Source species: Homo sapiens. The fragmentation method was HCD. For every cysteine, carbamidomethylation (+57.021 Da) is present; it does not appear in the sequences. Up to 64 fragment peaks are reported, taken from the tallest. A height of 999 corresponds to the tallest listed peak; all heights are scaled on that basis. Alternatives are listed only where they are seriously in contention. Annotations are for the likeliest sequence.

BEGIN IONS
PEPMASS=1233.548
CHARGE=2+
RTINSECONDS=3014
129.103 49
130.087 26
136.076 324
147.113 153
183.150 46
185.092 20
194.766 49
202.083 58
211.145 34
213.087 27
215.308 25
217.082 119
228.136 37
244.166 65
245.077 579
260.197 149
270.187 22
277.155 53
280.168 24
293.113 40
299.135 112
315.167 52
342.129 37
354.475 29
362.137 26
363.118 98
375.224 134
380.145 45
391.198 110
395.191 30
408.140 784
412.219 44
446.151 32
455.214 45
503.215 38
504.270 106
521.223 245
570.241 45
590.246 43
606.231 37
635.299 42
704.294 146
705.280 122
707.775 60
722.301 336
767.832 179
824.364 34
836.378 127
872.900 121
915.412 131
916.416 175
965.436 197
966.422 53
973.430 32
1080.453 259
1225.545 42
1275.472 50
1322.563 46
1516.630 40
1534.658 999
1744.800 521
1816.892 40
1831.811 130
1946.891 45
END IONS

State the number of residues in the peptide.
It has 21 residues.

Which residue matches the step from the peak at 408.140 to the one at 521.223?
The residue mass of leucine or isoleucine (L/I) is 113.084, which matches the gap of 113.083.

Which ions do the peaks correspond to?
147.113 y1 +K, 260.197 y2 +I, 375.224 y3 +D, 504.270 y4 +E, 635.299 y5 +M, 836.378 y7 +NS, 965.436 y8 +E, 1080.453 y9 +D, 1322.563 y11 +EI, 1534.658 y13 +PD, 767.832 y13^2, 824.364 y14^2 +L, 1744.800 y15 +P, 872.900 y15^2, 916.416 y16^2 +S, 973.430 y17^2 +N, 245.077 b2 +DE, 408.140 b3 +Y, 521.223 b4 +L, 722.301 b6 +NS, 1831.811 b16, 129.103 y1-18, 130.087 y1-17, 1516.630 y13-18, 503.215 b4-18, 704.294 b6-18, 705.280 b6-17, 915.412 b8-17, 217.082 a2, 380.145 a3, 183.150 int PL-28, 185.092 int SP, 202.083 int NS, 211.145 int PL, 213.087 int PD, 228.136 int LN, 277.155 int YL, 293.113 int EY, 299.135 int NSP, 315.167 int LNS, 342.129 int PDE, 391.198 int YLN, 412.219 int LNSP, 446.151 int DENS, 455.214 int LPDE, 570.241 int PDEID, 136.076 Imm-Y

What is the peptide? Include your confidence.
DEYLNSPLPDEIDENSMEDIK
Certainty: high, 99%

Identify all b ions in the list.
b2, b3, b4, b6 and b16.

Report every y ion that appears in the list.
y1, y2, y3, y4, y5, y7, y8, y9, y11, y13, y14, y15, y16 and y17.